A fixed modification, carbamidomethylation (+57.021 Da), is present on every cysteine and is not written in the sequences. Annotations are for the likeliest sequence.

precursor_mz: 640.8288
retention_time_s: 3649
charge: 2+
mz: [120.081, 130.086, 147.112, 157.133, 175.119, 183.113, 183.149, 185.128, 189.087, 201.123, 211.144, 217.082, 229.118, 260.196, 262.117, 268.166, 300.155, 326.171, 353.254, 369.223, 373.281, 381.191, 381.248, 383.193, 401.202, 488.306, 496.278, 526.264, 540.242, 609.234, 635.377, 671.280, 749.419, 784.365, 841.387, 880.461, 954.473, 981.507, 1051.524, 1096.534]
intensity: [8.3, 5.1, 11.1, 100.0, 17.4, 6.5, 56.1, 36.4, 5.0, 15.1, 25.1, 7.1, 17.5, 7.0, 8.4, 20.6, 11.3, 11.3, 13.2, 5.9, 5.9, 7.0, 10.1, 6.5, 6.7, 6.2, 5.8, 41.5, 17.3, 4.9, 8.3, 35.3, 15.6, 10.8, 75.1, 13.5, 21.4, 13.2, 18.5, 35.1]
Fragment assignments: 120.08 imm. F, 130.09 y1-NH3, 147.11 y1, 157.13 a2, 185.13 b2, 260.20 y2, 300.16 b3, 373.28 y3, 383.19 b4-H2O, 401.20 b4, 488.31 y4, 635.38 y5, 749.42 y6, 880.46 y7, 981.51 y8, 1096.53 y9
Possible sequences:
#1 ALDTMNFDLIK [80%]
#2 ALDTMNFDLLK [20%]
I/L variants: identical fragment masses.
Precursor neutral mass: 1279.643 Da

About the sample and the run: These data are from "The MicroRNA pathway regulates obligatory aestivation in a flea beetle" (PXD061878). The analysed material came from Psylliodes chrysocephalus. Sample details: material: whole body, adult females (pool of 4). The proteins had been digested by trypsin. The instrument was Q Exactive, and the fragmentation method was HCD.